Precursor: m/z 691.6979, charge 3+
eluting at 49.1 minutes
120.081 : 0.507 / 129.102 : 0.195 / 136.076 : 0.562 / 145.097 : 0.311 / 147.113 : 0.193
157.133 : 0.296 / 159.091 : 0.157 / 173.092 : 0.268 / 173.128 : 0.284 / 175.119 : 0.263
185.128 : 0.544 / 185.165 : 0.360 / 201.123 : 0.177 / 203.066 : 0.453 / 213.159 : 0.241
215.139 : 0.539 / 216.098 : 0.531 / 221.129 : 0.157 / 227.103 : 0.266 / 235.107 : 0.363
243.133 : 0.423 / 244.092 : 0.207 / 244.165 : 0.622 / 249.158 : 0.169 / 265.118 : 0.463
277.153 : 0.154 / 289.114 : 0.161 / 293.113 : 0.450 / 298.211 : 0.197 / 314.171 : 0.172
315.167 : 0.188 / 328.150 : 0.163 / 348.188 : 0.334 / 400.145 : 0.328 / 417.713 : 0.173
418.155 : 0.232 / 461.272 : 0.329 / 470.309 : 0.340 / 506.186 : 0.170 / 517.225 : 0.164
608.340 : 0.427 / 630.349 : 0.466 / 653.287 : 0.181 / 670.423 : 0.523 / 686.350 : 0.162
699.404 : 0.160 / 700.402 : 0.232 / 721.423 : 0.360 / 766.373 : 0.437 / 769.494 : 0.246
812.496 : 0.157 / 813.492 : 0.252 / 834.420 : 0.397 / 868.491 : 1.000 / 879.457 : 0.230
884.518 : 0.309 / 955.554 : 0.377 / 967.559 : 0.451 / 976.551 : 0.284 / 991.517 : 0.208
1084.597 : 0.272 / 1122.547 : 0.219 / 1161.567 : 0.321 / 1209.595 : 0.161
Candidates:
* VILAEC[Carbamidomethyl]ILPETPDSSLSTK (prob. 0.90)
Mods: carbamidomethylation on C6; Calculated mass: 2072.0711 Da; Error: +0.4 ppm; Cleavages seen: 5 of 18; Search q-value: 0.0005; Precursor neutral mass: 2072.072 Da; Order taken from the database: V1-I2, L3-C6, P9-T11, P12-T18
Annotation:
120.081 : 0.507 [none] / 129.102 : 0.195 [y1-H2O] / 136.076 : 0.562 [none] / 145.097 : 0.311 [none] / 147.113 : 0.193 [y1]
157.133 : 0.296 [none] / 159.091 : 0.157 [none] / 173.092 : 0.268 [none] / 173.128 : 0.284 [none] / 175.119 : 0.263 [none]
185.128 : 0.544 [none] / 185.165 : 0.360 [a2] / 201.123 : 0.177 [none] / 203.066 : 0.453 [none] / 213.159 : 0.241 [b2]
215.139 : 0.539 [none] / 216.098 : 0.531 [none] / 221.129 : 0.157 [none] / 227.103 : 0.266 [none] / 235.107 : 0.363 [none]
243.133 : 0.423 [none] / 244.092 : 0.207 [none] / 244.165 : 0.622 [none] / 249.158 : 0.169 [none] / 265.118 : 0.463 [none]
277.153 : 0.154 [none] / 289.114 : 0.161 [none] / 293.113 : 0.450 [none] / 298.211 : 0.197 [none] / 314.171 : 0.172 [none]
315.167 : 0.188 [none] / 328.150 : 0.163 [none] / 348.188 : 0.334 [none] / 400.145 : 0.328 [none] / 417.713 : 0.173 [y8++]
418.155 : 0.232 [none] / 461.272 : 0.329 [none] / 470.309 : 0.340 [none] / 506.186 : 0.170 [none] / 517.225 : 0.164 [none]
608.340 : 0.427 [none] / 630.349 : 0.466 [none] / 653.287 : 0.181 [none] / 670.423 : 0.523 [none] / 686.350 : 0.162 [b6]
699.404 : 0.160 [none] / 700.402 : 0.232 [none] / 721.423 : 0.360 [none] / 766.373 : 0.437 [none] / 769.494 : 0.246 [none]
812.496 : 0.157 [none] / 813.492 : 0.252 [none] / 834.420 : 0.397 [y8] / 868.491 : 1.000 [none] / 879.457 : 0.230 [none]
884.518 : 0.309 [none] / 955.554 : 0.377 [none] / 967.559 : 0.451 [none] / 976.551 : 0.284 [none] / 991.517 : 0.208 [none]
1084.597 : 0.272 [none] / 1122.547 : 0.219 [none] / 1161.567 : 0.321 [y11] / 1209.595 : 0.161 [none]
Probably co-isolated: ALLEADVSLPVVR, charge 2, m/z 691.41; its peaks: 175.119 [y1], 185.128 [b2], 298.211 [b3], 470.309 [y4], 670.423 [y6], 769.494 [y7], 884.518 [y8], 955.554 [y9], 1084.597 [y10]

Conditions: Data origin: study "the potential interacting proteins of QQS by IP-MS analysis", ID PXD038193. Organism: Arabidopsis thaliana. Sample conditions: material: anthers; time: flower stage 12-15; genotype: wild type; extract: anti-FLAG immunoprecipitation. Proteins were proteolysed with trypsin. Precursors were fragmented using HCD; instrument: LTQ.